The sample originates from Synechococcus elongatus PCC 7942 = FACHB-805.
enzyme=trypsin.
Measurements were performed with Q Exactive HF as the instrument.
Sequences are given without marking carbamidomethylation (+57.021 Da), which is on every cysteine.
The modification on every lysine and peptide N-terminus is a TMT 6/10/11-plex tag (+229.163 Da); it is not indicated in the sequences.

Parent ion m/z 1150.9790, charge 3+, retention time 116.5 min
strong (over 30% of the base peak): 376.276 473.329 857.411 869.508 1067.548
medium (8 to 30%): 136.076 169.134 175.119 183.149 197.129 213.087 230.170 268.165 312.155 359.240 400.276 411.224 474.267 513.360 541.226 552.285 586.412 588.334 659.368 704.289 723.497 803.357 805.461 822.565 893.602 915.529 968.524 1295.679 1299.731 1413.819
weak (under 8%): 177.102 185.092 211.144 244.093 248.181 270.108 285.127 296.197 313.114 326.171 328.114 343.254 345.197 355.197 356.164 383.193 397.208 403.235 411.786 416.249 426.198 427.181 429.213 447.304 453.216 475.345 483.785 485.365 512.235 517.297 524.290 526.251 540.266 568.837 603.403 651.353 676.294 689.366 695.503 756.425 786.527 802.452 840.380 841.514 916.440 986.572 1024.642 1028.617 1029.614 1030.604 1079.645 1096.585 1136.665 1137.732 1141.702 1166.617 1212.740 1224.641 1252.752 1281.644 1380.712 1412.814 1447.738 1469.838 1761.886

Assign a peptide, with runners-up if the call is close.
WTAAPLPLGYLGPDLADSAIAVNESIIPK (confidence 99%)

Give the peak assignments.
ion	m/z
imm. Y	136.076
intact tag	230.170
int PLG	268.165
int GPD	270.108
int PDL	326.171
y(1)	376.276
int LGPD	383.193
int PDLA	397.208
b(1)	416.249
y(2)	473.329
int PDLAD	512.235
b(2)	517.297
y(3)	586.412
b(3)	588.334
b(4)	659.368
b(5)	756.425
y(5)	786.527
a(6)	841.514
b(6)	869.508
y(7)	1029.614
b(8)	1079.645
b(9)	1136.665
b(10)	1299.731
b(11)	1412.814
b(11) iso1	1413.819
b(12)	1469.838